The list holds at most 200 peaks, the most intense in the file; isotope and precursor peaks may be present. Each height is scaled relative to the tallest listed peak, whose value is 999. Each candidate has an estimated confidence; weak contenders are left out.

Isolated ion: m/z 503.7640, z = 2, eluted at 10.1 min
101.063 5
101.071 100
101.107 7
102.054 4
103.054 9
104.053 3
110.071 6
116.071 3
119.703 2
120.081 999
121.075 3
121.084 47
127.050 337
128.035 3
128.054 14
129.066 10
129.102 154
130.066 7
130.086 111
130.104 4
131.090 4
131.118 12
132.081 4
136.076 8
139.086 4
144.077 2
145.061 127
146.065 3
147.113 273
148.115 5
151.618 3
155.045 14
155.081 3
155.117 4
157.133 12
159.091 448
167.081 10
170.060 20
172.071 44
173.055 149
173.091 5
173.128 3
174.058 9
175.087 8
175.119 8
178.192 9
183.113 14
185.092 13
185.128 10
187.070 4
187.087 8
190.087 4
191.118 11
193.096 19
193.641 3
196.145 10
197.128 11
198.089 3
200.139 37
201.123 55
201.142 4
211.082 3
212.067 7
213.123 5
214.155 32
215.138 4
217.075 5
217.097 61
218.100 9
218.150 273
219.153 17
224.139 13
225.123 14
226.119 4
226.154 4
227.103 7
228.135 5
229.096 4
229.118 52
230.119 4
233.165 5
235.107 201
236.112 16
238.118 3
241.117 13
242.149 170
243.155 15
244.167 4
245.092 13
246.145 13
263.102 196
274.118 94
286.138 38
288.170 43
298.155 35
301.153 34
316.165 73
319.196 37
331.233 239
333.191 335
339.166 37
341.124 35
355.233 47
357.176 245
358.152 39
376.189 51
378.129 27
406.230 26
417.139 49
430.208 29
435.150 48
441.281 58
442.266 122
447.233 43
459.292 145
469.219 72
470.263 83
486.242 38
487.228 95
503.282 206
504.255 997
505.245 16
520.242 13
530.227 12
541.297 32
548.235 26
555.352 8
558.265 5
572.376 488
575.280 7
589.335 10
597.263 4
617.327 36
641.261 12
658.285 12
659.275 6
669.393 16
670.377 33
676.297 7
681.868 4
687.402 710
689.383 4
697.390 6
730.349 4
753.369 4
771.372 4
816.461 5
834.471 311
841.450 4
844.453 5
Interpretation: GDFDLQIAK - 99%
Modifications: none
Precursor error: +0.3 ppm
Intensity explained: 61%
Cleavages seen: 7 of 8
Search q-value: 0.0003
Precursor neutral mass: 1005.513 Da
Residues whose order the peaks leave open: G1-D2
Marked peaks:
Imm-Q: 101.071
Imm-K: 101.107
Imm-F: 120.081
Imm-F 13C: 121.084
y(1)-H2O: 129.102
y(1)-NH3: 130.086
y(1)-H2O 13C: 130.104
y(1)-NH3 13C: 131.090
a(2): 145.061
a(2) 13C: 146.065
y(1): 147.113
y(1) 13C: 148.115
b(2)-H2O: 155.045
int(IA-CO): 157.133
b(2): 173.055
b(2) 13C: 174.058
int(IA): 185.128
y(2)-H2O: 200.139
y(2)-NH3: 201.123
y(2)-H2O 13C: 201.142
int(LQ-CO): 214.155
y(2): 218.150
y(2) 13C: 219.153
int(DL): 229.118
int(DL) 13C: 230.119
int(DF-CO): 235.107
int(DF-CO) 13C: 236.112
int(LQ): 242.149
int(LQ) 13C: 243.155
int(DF): 263.102
y(3): 331.233
int(LQI): 355.233
int(DLQ): 357.176
int(FDL): 376.189
int(DFD): 378.129
b(4)-H2O: 417.139
b(4): 435.150
y(4)-H2O: 441.281
y(4)-NH3: 442.266
y(4): 459.292
int(DLQI): 470.263
a(5): 520.242
b(5)-H2O: 530.227
b(5): 548.235
y(5)-NH3: 555.352
y(5): 572.376
b(6)-H2O: 658.285
y(6)-H2O: 669.393
y(6)-NH3: 670.377
b(6): 676.297
y(6): 687.402
b(7)-H2O: 771.372
y(7)-H2O: 816.461
y(7): 834.471

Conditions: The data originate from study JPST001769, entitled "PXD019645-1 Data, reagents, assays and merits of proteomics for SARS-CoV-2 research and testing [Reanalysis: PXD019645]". Protease for the digest: trypsin. The measurements were made on Orbitrap Fusion Lumos.